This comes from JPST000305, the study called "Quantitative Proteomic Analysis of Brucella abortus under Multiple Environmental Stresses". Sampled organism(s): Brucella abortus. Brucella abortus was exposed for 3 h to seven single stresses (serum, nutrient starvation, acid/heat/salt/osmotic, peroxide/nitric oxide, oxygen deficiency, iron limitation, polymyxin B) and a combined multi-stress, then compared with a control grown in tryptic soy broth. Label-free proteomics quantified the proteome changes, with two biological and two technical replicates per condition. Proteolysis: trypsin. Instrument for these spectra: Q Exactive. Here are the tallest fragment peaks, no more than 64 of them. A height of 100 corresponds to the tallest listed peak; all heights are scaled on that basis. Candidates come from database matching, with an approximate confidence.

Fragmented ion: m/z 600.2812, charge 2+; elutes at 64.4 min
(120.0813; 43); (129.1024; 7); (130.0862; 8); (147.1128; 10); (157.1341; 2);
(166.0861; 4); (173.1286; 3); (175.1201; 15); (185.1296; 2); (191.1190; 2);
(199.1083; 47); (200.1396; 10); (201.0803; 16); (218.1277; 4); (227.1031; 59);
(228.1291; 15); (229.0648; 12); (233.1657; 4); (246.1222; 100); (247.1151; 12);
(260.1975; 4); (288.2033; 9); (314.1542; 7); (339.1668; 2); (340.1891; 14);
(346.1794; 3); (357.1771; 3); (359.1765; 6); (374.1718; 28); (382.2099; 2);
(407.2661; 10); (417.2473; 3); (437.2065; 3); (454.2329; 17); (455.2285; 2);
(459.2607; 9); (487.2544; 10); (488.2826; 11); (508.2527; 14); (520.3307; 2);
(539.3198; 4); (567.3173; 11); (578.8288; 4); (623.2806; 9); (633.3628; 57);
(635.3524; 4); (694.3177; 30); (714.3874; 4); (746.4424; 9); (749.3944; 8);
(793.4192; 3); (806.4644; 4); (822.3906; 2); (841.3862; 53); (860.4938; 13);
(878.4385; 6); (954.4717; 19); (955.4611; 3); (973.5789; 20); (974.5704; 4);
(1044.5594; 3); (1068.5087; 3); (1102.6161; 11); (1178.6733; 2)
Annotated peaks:
- 175.12: y1+
- 508.25: y4+
- 623.28: y5+
- 694.32: y6+
- 841.39: y7+
- 954.47: y8+
- 1068.51: y9+
- 359.18: b3+
- 229.06: b2-NH3+
- 120.08: imm. F
Shortlist: {"MNIFADFDAR": "99%"}
Mods: none; Formula: C53H78N14O16S; Share of listed intensity explained: 25%; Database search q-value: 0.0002; Source protein: Arginine--tRNA ligase (argS, Q57DN0); Neutral mass: 1198.548 Da